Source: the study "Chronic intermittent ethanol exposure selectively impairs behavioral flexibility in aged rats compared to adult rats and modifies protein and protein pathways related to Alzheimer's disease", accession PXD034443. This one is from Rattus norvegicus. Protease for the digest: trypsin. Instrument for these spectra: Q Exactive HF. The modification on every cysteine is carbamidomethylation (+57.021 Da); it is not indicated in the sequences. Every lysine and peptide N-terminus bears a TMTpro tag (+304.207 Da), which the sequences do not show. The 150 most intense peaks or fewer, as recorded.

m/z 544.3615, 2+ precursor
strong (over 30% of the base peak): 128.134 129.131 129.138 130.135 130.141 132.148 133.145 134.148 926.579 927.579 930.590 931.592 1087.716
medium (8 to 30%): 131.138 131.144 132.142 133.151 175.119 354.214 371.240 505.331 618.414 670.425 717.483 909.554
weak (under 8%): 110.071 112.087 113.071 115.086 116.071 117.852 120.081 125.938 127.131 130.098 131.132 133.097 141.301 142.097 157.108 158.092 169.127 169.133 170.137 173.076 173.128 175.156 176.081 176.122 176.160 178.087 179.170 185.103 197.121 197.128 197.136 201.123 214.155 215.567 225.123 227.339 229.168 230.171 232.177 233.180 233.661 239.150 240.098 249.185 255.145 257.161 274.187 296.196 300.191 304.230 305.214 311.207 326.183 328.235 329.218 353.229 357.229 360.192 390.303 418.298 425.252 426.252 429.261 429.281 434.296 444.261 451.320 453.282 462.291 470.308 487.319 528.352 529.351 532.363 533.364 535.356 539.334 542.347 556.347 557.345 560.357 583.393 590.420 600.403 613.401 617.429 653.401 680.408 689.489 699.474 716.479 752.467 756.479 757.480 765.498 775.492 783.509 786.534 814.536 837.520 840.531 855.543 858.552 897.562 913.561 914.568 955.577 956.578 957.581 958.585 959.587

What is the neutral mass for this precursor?
It is 1086.708 Da, since (m/z − 1.00728) × 2 gives that value.

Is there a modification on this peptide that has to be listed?
Modifications to report: none.

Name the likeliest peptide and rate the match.
LSIVPVR (high, 99%)

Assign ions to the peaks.
y1 175.119
y2 274.187
y3 371.240
y4 470.308
y5 583.393
y6 670.425
b1 418.298
b2 505.331
b3 618.414
b4 717.483
b5 814.536
y1-H2O 157.108
y1-NH3 158.092
y2-NH3 257.161
y3-H2O 353.229
y3-NH3 354.214
y4-NH3 453.282
y6-NH3 653.401
b2-H2O 487.319
b3-H2O 600.403
b4-H2O 699.474
a1 390.303
a3 590.420
a4 689.489
parent-H2O 2+ 535.356
parent 1087.716
internal-VPV 296.196
internal-SIV 300.191
R-NH3 immonium 112.087
cleaved tag 305.214
reporter 127.131
reporter 128.134
reporter 129.131
reporter 129.138
reporter 130.135
reporter 130.141
reporter 131.132
reporter 131.138
reporter 131.144
reporter 132.142
reporter 132.148
reporter 133.145
reporter 133.151
reporter 134.148
y1 isotope 176.122

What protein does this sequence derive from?
Small ribosomal subunit protein uS5 (Rps2, P27952), residues 160 to 166; it is shared, with other genes numbering 7.

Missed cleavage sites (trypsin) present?
It has none.